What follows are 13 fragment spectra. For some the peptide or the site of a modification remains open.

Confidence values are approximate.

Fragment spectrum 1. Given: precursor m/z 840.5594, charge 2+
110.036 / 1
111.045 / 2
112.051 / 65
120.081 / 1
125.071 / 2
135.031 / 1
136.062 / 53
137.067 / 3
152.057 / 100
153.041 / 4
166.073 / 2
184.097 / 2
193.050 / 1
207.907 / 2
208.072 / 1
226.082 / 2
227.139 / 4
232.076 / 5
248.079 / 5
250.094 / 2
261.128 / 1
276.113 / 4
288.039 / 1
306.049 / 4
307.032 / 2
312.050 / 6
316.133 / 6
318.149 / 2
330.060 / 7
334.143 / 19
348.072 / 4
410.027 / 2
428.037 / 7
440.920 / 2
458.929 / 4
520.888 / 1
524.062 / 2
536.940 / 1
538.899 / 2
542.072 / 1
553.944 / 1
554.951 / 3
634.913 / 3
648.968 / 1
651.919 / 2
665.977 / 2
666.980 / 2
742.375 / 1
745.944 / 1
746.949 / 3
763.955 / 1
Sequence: no peptide assigned

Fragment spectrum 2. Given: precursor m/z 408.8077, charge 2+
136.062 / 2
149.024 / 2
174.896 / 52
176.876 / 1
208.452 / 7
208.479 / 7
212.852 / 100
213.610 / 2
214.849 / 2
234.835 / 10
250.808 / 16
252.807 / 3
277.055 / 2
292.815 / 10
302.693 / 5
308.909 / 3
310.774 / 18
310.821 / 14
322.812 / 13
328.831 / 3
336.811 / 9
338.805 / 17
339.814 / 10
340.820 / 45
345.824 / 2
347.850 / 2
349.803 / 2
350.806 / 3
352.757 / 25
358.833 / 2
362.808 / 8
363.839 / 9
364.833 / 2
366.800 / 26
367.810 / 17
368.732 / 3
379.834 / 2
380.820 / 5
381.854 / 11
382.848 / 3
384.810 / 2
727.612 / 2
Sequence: none found

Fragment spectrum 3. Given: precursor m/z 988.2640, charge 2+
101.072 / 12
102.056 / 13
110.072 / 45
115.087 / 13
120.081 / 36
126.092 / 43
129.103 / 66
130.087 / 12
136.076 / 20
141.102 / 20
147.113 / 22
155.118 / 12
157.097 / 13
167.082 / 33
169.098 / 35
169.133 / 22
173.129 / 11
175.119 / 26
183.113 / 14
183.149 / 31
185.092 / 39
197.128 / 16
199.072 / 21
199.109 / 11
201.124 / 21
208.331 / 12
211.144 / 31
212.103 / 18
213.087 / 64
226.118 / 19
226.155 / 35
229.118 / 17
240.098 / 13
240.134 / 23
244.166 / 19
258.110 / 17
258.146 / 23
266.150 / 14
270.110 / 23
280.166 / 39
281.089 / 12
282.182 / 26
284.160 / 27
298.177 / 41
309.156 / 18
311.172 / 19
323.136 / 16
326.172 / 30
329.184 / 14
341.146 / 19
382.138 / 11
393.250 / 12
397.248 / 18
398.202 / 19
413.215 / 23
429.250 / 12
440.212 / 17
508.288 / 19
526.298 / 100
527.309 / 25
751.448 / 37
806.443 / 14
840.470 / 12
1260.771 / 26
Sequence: not identified

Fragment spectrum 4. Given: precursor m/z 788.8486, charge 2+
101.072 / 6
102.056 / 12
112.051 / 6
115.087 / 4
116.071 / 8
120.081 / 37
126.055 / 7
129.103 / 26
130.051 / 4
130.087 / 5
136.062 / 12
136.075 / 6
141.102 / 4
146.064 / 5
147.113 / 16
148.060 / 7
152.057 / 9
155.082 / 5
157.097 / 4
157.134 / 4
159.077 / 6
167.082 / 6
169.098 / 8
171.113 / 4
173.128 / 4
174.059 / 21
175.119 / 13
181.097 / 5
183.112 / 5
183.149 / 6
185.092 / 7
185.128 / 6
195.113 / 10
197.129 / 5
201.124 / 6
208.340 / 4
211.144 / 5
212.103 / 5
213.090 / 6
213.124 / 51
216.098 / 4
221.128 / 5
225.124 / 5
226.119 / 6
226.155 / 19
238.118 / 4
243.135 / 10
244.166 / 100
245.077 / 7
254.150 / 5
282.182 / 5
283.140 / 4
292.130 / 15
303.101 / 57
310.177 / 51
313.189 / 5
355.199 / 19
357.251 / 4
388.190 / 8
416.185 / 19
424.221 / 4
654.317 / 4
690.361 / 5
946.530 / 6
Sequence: EPS(+79.97)KS(+79.97)LTSTLEPK, probability 0.15; alternatively EPSKS(+79.97)LT(+79.97)STLEPK, probability 0.10; alternatively EPSKS(+79.97)LTS(+79.97)TLEPK, probability 0.10; alternatively EPSKS(+79.97)LTST(+79.97)LEPK, probability 0.05
The peaks do not settle the modification site.
Peaks accounted for (first sequence):
244.166 y2
129.103 y1-H2O
226.155 y2-H2O
355.199 y3-H2O
147.113 y1
102.056 a1
130.087 y1-NH3
424.221 b4-H3PO4

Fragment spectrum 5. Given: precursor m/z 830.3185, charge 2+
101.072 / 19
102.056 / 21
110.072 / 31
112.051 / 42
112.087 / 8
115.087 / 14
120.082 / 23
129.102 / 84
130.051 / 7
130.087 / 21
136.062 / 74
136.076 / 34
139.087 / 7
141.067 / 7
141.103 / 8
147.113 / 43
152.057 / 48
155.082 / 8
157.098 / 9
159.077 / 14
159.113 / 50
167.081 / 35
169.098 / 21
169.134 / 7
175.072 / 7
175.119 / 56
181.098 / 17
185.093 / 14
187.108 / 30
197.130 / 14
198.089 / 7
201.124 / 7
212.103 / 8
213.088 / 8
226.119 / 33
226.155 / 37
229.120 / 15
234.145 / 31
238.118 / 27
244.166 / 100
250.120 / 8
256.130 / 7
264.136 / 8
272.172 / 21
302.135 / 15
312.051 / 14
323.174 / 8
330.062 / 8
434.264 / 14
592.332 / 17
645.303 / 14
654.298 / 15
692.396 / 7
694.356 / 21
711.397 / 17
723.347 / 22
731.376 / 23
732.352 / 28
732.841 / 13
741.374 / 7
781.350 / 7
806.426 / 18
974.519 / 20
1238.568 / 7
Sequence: not identified

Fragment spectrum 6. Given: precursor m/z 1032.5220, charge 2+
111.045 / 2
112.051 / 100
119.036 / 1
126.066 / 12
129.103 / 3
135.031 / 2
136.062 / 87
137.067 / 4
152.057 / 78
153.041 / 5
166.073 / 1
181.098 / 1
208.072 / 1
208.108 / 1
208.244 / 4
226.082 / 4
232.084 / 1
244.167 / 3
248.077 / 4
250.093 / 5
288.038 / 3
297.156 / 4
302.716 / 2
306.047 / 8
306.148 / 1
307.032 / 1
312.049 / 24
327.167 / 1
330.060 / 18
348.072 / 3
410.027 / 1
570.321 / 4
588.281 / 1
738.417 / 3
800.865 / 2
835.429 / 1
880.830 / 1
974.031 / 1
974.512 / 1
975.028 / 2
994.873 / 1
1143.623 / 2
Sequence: no reliable match

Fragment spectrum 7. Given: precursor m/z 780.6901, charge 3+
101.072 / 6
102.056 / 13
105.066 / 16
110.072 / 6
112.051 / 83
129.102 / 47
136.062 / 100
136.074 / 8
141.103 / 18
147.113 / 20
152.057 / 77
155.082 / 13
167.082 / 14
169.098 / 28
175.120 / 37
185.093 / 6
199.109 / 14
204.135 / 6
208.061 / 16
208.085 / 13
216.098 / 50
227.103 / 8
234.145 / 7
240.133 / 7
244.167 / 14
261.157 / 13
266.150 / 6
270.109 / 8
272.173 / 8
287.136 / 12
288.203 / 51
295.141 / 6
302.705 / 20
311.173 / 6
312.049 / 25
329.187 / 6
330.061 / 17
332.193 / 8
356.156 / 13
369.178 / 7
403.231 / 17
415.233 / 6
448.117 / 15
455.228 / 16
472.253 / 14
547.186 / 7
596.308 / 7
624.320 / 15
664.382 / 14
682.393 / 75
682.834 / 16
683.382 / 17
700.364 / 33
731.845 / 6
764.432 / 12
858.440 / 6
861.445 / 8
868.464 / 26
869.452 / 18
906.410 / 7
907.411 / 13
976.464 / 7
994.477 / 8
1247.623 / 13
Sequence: no reliable match

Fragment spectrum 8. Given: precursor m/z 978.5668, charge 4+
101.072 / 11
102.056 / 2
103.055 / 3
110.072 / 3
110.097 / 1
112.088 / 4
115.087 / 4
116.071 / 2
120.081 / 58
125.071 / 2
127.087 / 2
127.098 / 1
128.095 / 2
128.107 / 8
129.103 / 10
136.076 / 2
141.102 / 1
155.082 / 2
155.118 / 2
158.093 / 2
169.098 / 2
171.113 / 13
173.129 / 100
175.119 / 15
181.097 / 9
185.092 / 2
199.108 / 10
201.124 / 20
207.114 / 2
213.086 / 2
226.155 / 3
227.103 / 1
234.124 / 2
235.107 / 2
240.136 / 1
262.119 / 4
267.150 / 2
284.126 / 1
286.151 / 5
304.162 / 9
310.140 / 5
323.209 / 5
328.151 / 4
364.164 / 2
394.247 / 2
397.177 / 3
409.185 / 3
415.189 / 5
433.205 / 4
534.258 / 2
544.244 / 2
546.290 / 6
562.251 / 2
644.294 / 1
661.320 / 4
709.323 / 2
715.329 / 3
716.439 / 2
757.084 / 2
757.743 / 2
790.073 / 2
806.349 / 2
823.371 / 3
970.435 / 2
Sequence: unidentified

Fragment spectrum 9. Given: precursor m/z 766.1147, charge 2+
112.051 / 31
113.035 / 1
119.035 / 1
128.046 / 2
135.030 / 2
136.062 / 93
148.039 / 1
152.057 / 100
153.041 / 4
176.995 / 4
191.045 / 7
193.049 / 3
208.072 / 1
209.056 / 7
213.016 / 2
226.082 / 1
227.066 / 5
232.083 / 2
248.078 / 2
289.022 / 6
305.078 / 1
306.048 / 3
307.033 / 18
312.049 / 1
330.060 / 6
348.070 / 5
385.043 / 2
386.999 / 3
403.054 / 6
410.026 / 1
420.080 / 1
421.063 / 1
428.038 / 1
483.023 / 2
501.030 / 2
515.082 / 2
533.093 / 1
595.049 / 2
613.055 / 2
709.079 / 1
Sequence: unknown

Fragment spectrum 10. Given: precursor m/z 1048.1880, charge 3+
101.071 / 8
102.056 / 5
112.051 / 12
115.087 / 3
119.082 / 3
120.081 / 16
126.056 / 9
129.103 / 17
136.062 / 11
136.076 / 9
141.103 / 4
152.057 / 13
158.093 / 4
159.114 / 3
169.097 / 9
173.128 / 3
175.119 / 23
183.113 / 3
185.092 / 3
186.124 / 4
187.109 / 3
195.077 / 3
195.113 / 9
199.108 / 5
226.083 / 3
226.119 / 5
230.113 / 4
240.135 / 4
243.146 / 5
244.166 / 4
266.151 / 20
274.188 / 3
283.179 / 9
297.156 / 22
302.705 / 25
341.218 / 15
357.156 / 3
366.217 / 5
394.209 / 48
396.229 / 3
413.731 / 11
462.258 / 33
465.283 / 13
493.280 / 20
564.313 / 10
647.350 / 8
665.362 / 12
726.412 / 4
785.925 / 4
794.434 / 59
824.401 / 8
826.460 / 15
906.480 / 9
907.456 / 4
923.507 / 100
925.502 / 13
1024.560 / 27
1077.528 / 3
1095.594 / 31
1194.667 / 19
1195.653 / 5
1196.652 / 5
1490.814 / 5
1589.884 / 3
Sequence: no confident match

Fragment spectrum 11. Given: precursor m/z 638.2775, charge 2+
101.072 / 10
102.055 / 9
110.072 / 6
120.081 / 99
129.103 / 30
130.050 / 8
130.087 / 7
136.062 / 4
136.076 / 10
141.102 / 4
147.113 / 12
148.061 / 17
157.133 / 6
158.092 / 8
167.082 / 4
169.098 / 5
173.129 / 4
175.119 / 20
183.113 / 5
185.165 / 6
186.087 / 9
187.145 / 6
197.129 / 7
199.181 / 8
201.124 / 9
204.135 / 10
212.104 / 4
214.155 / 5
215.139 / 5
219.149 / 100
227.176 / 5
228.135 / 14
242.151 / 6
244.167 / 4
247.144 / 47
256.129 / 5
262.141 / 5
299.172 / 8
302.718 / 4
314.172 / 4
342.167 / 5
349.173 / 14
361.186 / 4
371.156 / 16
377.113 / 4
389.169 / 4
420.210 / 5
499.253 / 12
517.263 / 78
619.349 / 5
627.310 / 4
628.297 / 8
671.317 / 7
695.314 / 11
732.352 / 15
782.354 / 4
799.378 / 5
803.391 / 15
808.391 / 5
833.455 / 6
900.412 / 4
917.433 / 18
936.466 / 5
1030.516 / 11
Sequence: unassigned

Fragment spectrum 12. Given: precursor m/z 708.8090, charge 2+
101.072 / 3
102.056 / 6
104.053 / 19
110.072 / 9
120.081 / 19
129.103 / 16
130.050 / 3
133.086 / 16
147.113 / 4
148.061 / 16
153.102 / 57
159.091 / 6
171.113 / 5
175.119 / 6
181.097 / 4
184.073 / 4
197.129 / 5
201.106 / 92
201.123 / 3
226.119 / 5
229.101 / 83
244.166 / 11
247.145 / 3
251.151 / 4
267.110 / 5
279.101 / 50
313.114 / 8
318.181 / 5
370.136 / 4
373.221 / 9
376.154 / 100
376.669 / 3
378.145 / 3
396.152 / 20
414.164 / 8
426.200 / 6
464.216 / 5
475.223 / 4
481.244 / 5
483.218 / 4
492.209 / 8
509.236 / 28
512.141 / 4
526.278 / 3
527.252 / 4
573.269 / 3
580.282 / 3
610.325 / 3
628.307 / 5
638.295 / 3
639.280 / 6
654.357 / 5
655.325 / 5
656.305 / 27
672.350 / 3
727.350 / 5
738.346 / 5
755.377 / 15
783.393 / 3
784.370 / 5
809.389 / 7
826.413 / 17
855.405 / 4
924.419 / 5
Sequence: TS(+79.97)NELFVAVPME, probability 0.70; alternatively T(+79.97)SNELFVAVPME, probability 0.10
The peaks do not settle the modification site.
Peaks accounted for (first sequence):
376.154 y3
279.101 y2
104.053 imm. M
120.081 imm. F
148.061 y1
414.164 b4-H3PO4
102.056 imm. E
318.181 int(FVA)
475.223 y4
512.141 b4
527.252 b5-H3PO4
130.050 y1-H2O

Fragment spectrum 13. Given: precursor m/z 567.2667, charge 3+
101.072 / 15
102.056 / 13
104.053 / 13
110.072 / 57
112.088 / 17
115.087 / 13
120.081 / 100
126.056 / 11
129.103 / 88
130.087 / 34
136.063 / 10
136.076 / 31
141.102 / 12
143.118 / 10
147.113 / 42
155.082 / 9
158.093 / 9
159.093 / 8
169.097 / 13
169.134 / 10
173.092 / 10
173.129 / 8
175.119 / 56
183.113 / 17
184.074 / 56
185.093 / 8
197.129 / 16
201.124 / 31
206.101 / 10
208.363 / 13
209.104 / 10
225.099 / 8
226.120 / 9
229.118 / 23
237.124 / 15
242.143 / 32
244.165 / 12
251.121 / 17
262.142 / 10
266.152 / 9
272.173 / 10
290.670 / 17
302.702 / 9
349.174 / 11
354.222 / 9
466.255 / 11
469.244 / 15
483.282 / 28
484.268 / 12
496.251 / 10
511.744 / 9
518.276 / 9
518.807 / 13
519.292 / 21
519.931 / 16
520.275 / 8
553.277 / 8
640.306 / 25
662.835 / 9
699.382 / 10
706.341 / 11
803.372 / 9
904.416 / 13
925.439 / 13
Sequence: RRTS(+79.97)PPPSSSAFSDK, probability 0.90; alternatively RRT(+79.97)SPPPSSSAFSDK, probability 0.10
The peaks do not settle the modification site.
Peaks accounted for (first sequence):
120.081 imm. F
129.103 y1-H2O
147.113 y1
130.087 y1-NH3
242.143 b4-H3PO4²⁺
483.282 b4-H3PO4
112.088 imm. R-NH3
290.670 b5-H3PO4²⁺
925.439 y9
349.174 y3
262.142 y2
496.251 y4
518.276 b10-H3PO4²⁺
511.744 y10²⁺

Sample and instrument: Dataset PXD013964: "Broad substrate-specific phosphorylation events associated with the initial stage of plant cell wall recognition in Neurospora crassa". The sample derives from Neurospora crassa. The peptides come from proteins digested with trypsin. Spectra were acquired on Q Exactive.